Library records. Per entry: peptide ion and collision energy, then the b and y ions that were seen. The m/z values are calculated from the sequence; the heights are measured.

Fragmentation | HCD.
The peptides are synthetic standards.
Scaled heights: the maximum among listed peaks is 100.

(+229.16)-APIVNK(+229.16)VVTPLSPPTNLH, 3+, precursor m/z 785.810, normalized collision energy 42
156.077 100 y1
269.161 12 y2
301.207 54 b1
383.204 6 y3
398.260 6 b2
484.251 2 y4
511.344 16 b3
541.360 33 b6^2+
581.304 5 y5
590.895 38 b7^2+
610.413 10 b4
640.429 34 b8^2+
678.357 14 y6
690.953 39 b9^2+
724.456 5 b5
739.479 1 b10^2+
765.389 1 y7
796.021 10 b11^2+
839.537 6 b12^2+
1081.713 6 b6
1180.782 5 b7
1279.850 3 b8
1380.898 2 b9

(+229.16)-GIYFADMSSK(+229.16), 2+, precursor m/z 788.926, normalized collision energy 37
287.192 72 b1
376.276 37 y1
400.276 83 b2
463.308 31 y2
550.340 38 y3
563.339 72 b3
681.380 86 y4
710.407 44 b4
781.445 23 b5
796.407 30 y5
867.444 39 y6
896.472 100 b6
1014.513 34 y7
1027.512 17 b7
1114.544 13 b8
1177.576 31 y8
1201.576 6 b9
1290.660 6 y9

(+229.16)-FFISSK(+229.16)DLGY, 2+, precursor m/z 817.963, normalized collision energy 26
377.239 17 b1
524.307 14 b2
584.860 10 b6^2+
637.391 17 b3
642.374 100 b7^2+
698.916 43 b8^2+
724.423 6 b4
727.426 27 b9^2+
824.472 5 y5
911.504 6 y6
998.536 19 y7
1111.620 9 y8
1258.688 15 y9

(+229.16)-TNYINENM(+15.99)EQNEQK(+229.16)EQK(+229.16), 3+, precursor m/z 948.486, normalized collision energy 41
331.218 32 b1
376.276 44 y1
445.261 71 b2
495.821 7 y4^2+
504.334 36 y2
559.850 16 y5^2+
608.324 100 b3
633.377 27 y3
681.393 8 y7^2+
721.408 61 b4
745.422 5 y8^2+
809.944 10 y9^2+
835.451 44 b5
964.494 41 b6
990.635 10 y4
1078.537 21 b7
1118.693 5 y5
1247.736 8 y6
1361.779 7 y7